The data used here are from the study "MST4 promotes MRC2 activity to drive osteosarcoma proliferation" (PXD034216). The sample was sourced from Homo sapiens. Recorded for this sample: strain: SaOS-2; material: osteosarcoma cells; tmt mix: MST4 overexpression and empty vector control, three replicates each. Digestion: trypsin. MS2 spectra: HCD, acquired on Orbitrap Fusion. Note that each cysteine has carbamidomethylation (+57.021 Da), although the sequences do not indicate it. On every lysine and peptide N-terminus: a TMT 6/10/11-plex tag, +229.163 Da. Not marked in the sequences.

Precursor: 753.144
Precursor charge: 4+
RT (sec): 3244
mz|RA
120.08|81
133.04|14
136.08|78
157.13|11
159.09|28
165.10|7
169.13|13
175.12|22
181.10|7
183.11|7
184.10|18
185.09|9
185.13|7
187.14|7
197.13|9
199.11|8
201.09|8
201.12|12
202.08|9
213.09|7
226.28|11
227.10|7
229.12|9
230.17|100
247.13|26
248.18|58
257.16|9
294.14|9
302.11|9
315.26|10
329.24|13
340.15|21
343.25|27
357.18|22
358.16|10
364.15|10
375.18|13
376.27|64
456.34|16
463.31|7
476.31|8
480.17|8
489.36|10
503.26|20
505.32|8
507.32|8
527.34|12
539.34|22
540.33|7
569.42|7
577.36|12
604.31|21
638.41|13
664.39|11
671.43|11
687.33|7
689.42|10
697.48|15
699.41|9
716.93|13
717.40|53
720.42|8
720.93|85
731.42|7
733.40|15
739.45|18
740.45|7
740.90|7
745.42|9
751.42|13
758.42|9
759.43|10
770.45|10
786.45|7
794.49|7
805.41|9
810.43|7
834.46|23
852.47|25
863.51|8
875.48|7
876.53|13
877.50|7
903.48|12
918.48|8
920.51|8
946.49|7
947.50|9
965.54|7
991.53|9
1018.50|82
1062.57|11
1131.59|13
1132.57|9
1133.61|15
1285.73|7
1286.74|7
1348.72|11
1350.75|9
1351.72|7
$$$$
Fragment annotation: [(376.27, "y1"), (539.34, "y2"), (638.41, "y3"), (739.45, "y4"), (876.53, "y5"), (991.53, "y6"), (1062.57, "y7"), (1133.61, "y8"), (740.90, "y11^2"), (805.41, "y12^2"), (329.24, "b1"), (476.31, "b2"), (577.36, "b3"), (664.39, "b4"), (751.42, "b5"), (852.47, "b6"), (965.54, "b7"), (733.40, "b5-18"), (834.46, "b6-18"), (202.08, "int(SGG)"), (364.15, "int(YAE)"), (120.08, "F immonium"), (136.08, "Y immonium"), (230.17, "cleaved tag")]
Proposed peptide: VFTSSTISGGYAEYALAADHTVYK (99%)
Mods: only the fixed ones | Monoisotopic mass: 3008.5537 Da | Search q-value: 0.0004 | Source protein: Quinone oxidoreductase (CRYZ, Q08257) | Location: 93-116 | Protein's organism: Homo sapiens